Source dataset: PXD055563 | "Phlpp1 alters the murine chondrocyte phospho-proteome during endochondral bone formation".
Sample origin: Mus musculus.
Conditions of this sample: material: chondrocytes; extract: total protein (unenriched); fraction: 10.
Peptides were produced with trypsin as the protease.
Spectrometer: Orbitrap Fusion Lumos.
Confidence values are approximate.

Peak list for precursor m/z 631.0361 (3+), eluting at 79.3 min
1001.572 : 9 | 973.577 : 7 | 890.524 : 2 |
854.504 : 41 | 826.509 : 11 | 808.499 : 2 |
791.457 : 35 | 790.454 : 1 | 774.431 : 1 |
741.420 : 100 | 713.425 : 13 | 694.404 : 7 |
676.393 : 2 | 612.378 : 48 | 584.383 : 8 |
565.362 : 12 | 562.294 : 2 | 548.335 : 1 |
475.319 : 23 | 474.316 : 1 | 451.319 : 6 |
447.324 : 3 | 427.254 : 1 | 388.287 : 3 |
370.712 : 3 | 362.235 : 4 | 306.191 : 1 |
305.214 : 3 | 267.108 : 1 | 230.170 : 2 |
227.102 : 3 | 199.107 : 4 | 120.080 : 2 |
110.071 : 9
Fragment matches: 110.071 -> imm(H) | 120.080 -> imm(F) | 199.107 -> int(PE-CO) | 227.102 -> int(PE) | 267.108 -> int(HE) | 305.214 -> tag ion | 362.235 -> b(1) | 447.324 -> a(2) | 451.319 -> y(1) | 475.319 -> b(2) | 548.335 -> y(2)-NH3 | 565.362 -> y(2) | 584.383 -> a(3) | 612.378 -> b(3) | 676.393 -> y(3)-H2O | 694.404 -> y(3) | 713.425 -> a(4) | 741.420 -> b(4) | 774.431 -> y(4)-NH3 | 791.457 -> y(4) | 826.509 -> a(5) | 854.504 -> b(5) | 890.524 -> y(5) | 973.577 -> a(6) | 1001.572 -> b(6)
Matches: {"(+304.21)-GIHELFVPENK(+304.21)": "firm"}
Theoretical neutral mass: 1890.0860 Da
Error: +0.2 ppm
Explained intensity: 95%
Measured neutral mass: 1890.086 Da
Order not shown by the fragments: none